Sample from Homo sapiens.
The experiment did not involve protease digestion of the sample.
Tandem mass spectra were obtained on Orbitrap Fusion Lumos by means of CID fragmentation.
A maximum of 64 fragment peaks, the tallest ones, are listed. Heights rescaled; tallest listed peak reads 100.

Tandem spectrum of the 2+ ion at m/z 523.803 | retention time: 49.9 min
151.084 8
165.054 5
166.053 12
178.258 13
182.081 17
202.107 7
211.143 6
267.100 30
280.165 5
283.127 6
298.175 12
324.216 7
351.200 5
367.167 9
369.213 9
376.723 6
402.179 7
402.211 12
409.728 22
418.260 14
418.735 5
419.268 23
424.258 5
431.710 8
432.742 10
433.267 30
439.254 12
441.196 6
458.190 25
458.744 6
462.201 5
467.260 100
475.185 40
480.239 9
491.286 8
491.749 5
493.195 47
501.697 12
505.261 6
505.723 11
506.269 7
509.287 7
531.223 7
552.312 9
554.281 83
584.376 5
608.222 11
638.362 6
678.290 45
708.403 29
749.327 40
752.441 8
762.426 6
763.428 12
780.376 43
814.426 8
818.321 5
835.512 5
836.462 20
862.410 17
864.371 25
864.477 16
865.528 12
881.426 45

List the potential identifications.
LPQGVRTIY
Confidence in the match: 99%
Could also be: none close

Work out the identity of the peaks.
182.081 = y1+, 211.143 = b2+, 376.723 = b7++, 409.728 = y7-H2O++, 418.735 = y7++, 424.258 = b8-H2O++, 433.267 = b8++, 458.744 = y8-NH3++, 467.260 = y8++, 552.312 = y4+, 708.403 = y6+, 752.441 = b7+, 836.462 = y7+, 865.528 = b8+
Likely also present: LPEVDPETM(ox) (2+, m/z 523.74): 166.053 = y1+, 267.100 = y2+, 439.254 = b4+, 493.195 = y4+, 554.281 = b5+, 608.222 = y5+, 780.376 = b7+, 881.426 = b8+